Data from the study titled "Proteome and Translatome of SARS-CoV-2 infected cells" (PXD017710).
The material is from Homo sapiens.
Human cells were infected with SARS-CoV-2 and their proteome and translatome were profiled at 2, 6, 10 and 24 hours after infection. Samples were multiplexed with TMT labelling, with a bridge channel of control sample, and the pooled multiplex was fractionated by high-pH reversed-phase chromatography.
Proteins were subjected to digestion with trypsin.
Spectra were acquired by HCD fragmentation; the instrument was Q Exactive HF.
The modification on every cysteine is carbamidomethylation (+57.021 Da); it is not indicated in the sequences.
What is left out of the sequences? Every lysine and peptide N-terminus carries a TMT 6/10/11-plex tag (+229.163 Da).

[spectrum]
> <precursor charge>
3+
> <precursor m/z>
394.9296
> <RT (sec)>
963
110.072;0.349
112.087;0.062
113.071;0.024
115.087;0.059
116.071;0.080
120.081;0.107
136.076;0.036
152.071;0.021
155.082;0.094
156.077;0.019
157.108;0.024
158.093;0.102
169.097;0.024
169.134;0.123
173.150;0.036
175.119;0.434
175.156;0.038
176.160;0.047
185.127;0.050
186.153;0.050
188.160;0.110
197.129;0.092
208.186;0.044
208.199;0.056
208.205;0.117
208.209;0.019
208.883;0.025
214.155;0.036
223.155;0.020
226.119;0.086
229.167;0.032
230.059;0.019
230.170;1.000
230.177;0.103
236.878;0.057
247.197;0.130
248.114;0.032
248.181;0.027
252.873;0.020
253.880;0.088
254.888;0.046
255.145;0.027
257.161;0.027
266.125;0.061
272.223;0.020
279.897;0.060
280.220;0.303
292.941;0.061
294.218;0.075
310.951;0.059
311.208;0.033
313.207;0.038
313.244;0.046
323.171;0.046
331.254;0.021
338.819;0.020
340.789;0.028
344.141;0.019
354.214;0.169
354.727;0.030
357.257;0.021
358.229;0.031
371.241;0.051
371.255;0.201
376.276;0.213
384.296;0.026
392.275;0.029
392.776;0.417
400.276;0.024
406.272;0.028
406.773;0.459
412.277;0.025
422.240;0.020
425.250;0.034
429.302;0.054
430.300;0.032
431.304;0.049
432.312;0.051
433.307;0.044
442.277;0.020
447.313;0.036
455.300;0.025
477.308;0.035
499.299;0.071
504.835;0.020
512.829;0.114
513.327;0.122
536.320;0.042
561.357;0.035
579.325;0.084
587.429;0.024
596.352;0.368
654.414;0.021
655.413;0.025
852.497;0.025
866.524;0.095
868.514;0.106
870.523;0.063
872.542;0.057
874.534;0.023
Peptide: KPPAVGR (weak, 60%); something unlisted (weak, 40%)
Neutral mass: 1181.767 Da
Peak labels: 175.119 is y1, 499.299 is y5, 596.352 is y6, 587.429 is b1, 294.218 is b1^2, 504.835 is b6^2, 157.108 is y1-H2O, 158.093 is y1-NH3, 579.325 is y6-NH3, 112.087 is imm R-NH3, 230.170 is cleaved tag